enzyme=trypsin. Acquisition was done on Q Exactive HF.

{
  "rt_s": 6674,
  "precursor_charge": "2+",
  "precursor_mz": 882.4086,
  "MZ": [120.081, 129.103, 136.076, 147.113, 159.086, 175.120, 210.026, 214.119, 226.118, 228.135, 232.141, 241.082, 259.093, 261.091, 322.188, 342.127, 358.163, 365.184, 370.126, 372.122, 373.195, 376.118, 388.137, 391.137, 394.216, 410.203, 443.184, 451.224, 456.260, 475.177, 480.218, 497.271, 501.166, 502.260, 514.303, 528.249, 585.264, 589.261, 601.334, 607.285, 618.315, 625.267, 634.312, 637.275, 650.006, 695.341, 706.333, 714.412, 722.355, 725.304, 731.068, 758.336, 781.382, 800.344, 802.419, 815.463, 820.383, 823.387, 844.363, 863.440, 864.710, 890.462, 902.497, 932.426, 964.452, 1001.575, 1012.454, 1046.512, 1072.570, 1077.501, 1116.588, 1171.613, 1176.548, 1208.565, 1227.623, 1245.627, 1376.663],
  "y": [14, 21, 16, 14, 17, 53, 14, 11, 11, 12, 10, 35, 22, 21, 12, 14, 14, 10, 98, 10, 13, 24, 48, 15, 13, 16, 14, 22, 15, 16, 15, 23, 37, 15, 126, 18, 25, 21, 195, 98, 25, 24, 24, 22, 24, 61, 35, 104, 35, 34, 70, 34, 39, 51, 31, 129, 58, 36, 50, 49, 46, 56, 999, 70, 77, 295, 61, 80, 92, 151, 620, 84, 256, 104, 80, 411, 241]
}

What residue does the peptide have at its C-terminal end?
R, that is, arginine.

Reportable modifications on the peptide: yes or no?
No, none.

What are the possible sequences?
EEEMEDVSTLSPLER
Assignment confidence: very strong, 99%
Could also be: n/a

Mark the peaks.
175.120 → y1
514.303 → y4
601.334 → y5
714.412 → y6
815.463 → y7
902.497 → y8
1001.575 → y9
1116.588 → y10
1245.627 → y11
1376.663 → y12
259.093 → b2
388.137 → b3
497.271 → y4-NH3
1227.623 → y11-H2O
241.082 → b2-H2O
370.126 → b3-H2O
501.166 → b4-H2O
261.091 → internal EM
376.118 → internal MED

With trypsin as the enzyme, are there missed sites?
None.